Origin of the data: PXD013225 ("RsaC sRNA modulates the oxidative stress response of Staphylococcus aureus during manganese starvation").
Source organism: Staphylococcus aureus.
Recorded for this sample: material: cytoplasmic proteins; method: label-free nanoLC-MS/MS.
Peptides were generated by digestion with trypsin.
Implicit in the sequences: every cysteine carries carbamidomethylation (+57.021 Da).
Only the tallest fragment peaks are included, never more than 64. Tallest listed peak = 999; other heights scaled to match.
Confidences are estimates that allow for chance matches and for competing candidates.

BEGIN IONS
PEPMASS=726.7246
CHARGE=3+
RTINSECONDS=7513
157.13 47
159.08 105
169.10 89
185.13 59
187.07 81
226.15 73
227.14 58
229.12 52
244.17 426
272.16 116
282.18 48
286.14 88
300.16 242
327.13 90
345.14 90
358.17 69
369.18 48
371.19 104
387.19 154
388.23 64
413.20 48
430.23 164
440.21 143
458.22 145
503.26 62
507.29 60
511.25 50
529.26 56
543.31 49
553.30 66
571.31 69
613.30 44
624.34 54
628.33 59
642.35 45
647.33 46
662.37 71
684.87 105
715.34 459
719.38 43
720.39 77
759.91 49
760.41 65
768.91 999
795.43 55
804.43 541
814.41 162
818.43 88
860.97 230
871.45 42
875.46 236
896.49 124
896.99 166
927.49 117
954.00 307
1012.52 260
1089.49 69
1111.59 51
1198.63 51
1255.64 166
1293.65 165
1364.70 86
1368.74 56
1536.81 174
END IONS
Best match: TGIDALAPALGSVHGPYKGEPK
Reliability: confident
Modified residues: none; Formula: C98H156N26O30; Error: +1.8 ppm; Matched intensity: 78%; Protein match: Fructose-bisphosphate aldolase (fba, P67477); Observed mass: 2177.152 Da; Stretches of unproven order: T1-G2, P16-K18, G19-E20, P21-K22
Assignments:
- y2, 244.17
- y4, 430.23
- y7, 818.43
- y8, 875.46
- y9, 1012.52
- y10, 1111.59
- y11, 1198.63
- y12, 1255.64
- y12++, 628.33
- y13, 1368.74
- y13++, 684.87
- y14++, 720.39
- y15, 1536.81
- y15++, 768.91
- y16++, 804.43
- y17++, 860.97
- y18++, 896.49
- y19++, 954.00
- b2, 159.08
- b3, 272.16
- b4, 387.19
- b5, 458.22
- b6, 571.31
- b7, 642.35
- y2-H2O, 226.15
- y2-NH3, 227.14
- y4-NH3, 413.20
- y15-H2O++, 759.91
- y16-H2O++, 795.43
- b4-H2O, 369.18
- b5-H2O, 440.21
- b6-H2O, 553.30
- b7-H2O, 624.34
- a6, 543.31
- internal AL-CO, 157.13
- internal AP, 169.10
- internal AL, 185.13
- internal DA, 187.07
- internal ID, 229.12
- internal LAP, 282.18
- internal GID, 286.14
- internal IDA, 300.16
- internal DALA, 371.19
- y15-H2O++ isotope, 760.41
- y18++ isotope, 896.99
Looks chimeric with: QLATNEGYETFIVPDDVGGR, charge 3, m/z 727.69; its peaks: y4 388.23, y5 503.26, y7 715.34, y8 814.41, y9 927.49